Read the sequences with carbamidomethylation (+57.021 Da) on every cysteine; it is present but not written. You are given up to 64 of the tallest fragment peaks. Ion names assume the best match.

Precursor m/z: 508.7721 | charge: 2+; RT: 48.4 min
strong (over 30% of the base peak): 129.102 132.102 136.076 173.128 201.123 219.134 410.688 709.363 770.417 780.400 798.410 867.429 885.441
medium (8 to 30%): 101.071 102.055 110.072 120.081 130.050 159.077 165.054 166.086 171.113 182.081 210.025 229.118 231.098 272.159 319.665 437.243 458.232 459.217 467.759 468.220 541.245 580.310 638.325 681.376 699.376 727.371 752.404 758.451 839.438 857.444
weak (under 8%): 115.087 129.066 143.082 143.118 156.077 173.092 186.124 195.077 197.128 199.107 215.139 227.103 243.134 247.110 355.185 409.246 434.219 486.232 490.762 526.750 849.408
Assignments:
mz,ion
132.102,y1
219.134,y2
758.451,y8
486.232,b4
727.371,b7
798.410,b8
885.441,b9
201.123,y2-H2O
272.159,y3-H2O
468.220,b4-H2O
638.325,b6-H2O
319.665,b6-H2O 2+
709.363,b7-H2O
355.185,b7-H2O 2+
780.400,b8-H2O
867.429,b9-H2O
434.219,b9-H2O 2+
102.055,a1
231.098,a2
699.376,a7
770.417,a8
857.444,a9
101.071,internal GA-CO
115.087,internal AA-CO
129.066,internal GA
143.082,internal AA
143.118,internal LG-CO
159.077,internal AS
171.113,internal LG
Proposed sequence: EEARLGAASL
How sure: 99%
Other candidates: -
Modified residues: none
Precursor mass error: -0.2 ppm
Matched intensity: 59%
Source protein: Pre-mRNA-splicing factor ATP-dependent RNA helicase DHX16 (DHX16, O60231)
Position in protein: 330-339
Stretches of unproven order: A3-R4, L5-A7

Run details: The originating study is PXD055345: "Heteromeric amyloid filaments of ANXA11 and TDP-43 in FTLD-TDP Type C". Origin (species): Homo sapiens. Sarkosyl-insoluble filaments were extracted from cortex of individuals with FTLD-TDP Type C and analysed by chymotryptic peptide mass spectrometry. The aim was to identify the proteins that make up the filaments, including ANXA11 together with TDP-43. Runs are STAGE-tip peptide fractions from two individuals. Experimental condition: material: prefrontal cortex, sarkosyl-insoluble filament extract; clinical group: FTLD-TDP type C; extract: sarkosyl-insoluble, chymotrypsin digest; fraction: 1. The digest was prepared with chymotrypsin. These are HCD spectra acquired on Q Exactive Plus.